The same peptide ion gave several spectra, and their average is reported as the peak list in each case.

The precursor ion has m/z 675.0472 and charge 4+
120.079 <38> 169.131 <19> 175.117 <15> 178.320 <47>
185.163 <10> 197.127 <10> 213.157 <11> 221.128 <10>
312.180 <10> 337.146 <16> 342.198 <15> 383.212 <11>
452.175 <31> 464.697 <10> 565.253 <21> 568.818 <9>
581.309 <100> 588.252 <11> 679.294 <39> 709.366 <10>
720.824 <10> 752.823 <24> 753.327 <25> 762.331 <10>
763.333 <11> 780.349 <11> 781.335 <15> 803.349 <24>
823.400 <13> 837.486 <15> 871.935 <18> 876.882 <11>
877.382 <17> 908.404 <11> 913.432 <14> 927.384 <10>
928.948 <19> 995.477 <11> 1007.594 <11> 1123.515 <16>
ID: QPQDIDTM(ox)FTFSM(ox)EGNNQPTAHR (0.99)
Modified residues: oxidation on M8 and oxidation on M13 | Calculated mass: 2696.1595 Da | Share of listed intensity explained: 63% | Bond coverage: 11 of 22 | Organism: Escherichia coli | Order not shown by the fragments: Q1-M8, S12-M13, E14-N16, P19-T20
Fragment assignments: 581.309 is y5, 679.294 is y12(2+), 120.079 is F immonium, 452.175 is b4-NH3, 753.327 is y13(2+) M+1, 752.823 is y13(2+), 803.349 is y14(2+), 565.253 is b5-NH3, 877.382 is y15(2+) M+1, 337.146 is b3-NH3, 1123.515 is y10, 781.335 is b7-NH3, 175.117 is y1, 823.400 is y7, 383.212 is y3, 876.882 is y15(2+), 780.349 is b7-H2O, 927.384 is b8-H2O, 312.180 is y2, 709.366 is y6, 720.824 is y13-CH4SO(2+)

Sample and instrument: Sample from Escherichia coli. Which fragmentation method? HCD.